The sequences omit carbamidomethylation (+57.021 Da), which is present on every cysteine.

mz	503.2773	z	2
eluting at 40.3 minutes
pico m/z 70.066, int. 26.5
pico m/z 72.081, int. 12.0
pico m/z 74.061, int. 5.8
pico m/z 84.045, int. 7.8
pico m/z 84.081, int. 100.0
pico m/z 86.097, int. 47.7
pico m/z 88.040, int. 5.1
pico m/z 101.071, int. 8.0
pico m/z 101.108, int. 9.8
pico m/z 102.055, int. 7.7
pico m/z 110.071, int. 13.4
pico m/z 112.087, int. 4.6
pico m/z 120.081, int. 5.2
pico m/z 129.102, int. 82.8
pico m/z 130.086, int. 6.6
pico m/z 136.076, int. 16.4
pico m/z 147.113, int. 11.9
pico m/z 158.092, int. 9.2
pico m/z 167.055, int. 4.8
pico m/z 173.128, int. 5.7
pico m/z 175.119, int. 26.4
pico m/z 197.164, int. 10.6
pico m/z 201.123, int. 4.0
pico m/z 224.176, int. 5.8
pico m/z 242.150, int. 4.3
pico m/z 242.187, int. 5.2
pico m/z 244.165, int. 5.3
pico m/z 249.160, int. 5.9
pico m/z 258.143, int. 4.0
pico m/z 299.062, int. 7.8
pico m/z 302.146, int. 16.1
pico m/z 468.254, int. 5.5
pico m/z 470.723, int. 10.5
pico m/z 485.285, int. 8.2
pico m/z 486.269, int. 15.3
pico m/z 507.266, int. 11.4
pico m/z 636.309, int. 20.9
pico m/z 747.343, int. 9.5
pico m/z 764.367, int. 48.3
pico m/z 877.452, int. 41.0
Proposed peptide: KLQEFNAR, 99%
Modifications: none
Chemical formula: C44H72N14O13
Precursor mass error: -0.3 ppm
Share of listed intensity explained: 56%
Bonds covered: 5 of 7
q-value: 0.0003
Measured neutral mass: 1004.540 Da
Peaks accounted for: imm E-H2O = 84.045, imm K-NH3 = 84.081, imm L/I = 86.097, imm Q = 101.071, a1 = 101.108, imm E = 102.055, imm R-NH3 = 112.087, imm F = 120.081, y1-NH3 = 158.092, y1 = 175.119, b2-H2O = 224.176, b2 = 242.187, y4 = 507.266, y5 = 636.309, y6-NH3 = 747.343, y6 = 764.367, y7 = 877.452

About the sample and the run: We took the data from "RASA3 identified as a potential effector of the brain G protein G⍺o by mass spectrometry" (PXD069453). The analysed material came from Mus musculus. Sample conditions: material: whole brain lysate immunoprecipitate; treatment: anti-Gαo IP, GTPγS; dose: 100 µM nucleotide; extract: gel plug in-gel tryptic digest. The proteins were cleaved with trypsin. The fragmentation method was HCD, and the measurements were made on Q Exactive Plus.